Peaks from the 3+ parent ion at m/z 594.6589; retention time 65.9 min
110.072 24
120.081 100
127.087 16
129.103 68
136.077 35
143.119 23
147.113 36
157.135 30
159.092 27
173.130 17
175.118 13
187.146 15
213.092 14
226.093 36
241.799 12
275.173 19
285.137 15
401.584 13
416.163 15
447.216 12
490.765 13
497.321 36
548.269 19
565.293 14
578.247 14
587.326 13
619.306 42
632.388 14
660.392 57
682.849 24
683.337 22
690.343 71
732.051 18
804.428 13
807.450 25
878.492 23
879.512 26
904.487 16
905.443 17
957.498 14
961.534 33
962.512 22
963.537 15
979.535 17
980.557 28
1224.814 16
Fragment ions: 120.081 = imm. F, 690.343 = y8, 129.103 = y1-H2O, 660.392 = b5, 619.306 = y7, 147.113 = y1, 497.321 = b4, 136.077 = imm. Y, 961.534 = b8-H2O, 807.450 = b6, 878.492 = b7, 962.512 = b8-NH3, 548.269 = y6, 275.173 = y3, 979.535 = b8, 632.388 = a5, 957.498 = y11-H2O, 804.428 = y16-H2O^2, 447.216 = y5
Sequence: RVIQYFATIAATGDGAK
Posterior probability: 99%
Mods: none; Formula: C80H128N22O24; Monoisotopic mass: 1780.9472 Da; Mass error: +4.3 ppm; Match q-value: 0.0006; From protein: Myosin-3 (LOC110075072, A0ABM5FM89); Organism: Pogona vitticeps; Neutral mass: 1780.955 Da; Order not shown by the fragments: R1-Q4, G13-D14, G15-A16

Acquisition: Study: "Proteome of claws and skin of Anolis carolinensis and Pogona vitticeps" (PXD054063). Species in the dataset: Anolis carolinensis and Pogona vitticeps. The study tests whether genes linked to claws (hair keratin homologs and epidermal differentiation complex genes EDYM1 and EDCCs) are expressed as proteins in lizard claws. Claws or claw-bearing toes and skin of the green anole and bearded dragon were compared by shotgun proteomics. Experimental condition: material: back skin. Protease used: trypsin. Fragmentation was carried out by HCD, with Orbitrap Exploris 480 as the instrument.